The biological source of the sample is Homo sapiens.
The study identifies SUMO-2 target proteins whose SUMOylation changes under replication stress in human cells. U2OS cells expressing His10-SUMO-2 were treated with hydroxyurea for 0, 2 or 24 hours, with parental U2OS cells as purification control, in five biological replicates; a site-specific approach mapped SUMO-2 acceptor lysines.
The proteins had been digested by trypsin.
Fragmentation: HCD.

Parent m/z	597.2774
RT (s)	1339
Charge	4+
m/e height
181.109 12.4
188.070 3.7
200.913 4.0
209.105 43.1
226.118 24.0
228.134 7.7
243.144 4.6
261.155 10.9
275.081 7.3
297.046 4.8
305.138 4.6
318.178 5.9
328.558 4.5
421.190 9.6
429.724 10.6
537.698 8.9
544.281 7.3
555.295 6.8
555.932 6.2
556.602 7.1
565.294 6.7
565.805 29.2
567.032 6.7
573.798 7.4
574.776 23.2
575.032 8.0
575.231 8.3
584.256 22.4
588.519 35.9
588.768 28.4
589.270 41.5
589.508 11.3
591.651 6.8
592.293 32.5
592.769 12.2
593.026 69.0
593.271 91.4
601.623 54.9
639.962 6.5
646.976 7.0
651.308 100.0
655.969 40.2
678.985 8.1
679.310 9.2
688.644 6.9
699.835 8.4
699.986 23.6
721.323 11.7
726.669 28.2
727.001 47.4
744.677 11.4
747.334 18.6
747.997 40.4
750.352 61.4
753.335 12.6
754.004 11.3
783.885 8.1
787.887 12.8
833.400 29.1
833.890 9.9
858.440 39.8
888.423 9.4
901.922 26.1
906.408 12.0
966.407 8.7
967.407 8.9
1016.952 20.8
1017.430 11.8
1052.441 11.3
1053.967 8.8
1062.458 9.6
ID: HANVHSWRRTYPC[Carbamidomethyl]HYC[Carbamidomethyl]NK
Estimated confidence: 90%
PTMs: carbamidomethylation on C13 and carbamidomethylation on C16 | Precursor mass error: +2.0 ppm | Explained intensity: 38% | Bond coverage: 8 of 17 | Organism: Homo sapiens | Measured neutral mass: 2385.080 Da
What each peak is:
ion	m/z
precursor-17(4+)	593.026
y17(3+)	750.352
b14(3+)	601.623
y16(3+) M+1	727.001
b2	209.105
b15(3+)	655.969
b13(2+)	833.400
y16(3+)	726.669
b14(2+)	901.922
y4	584.256
b17(3+)	747.334
a2	181.109
precursor-18(4+)	592.769
y5	721.323
y2	261.155
y3	421.190
y15(3+)	688.644
b13(3+)	555.932
b3-18	305.138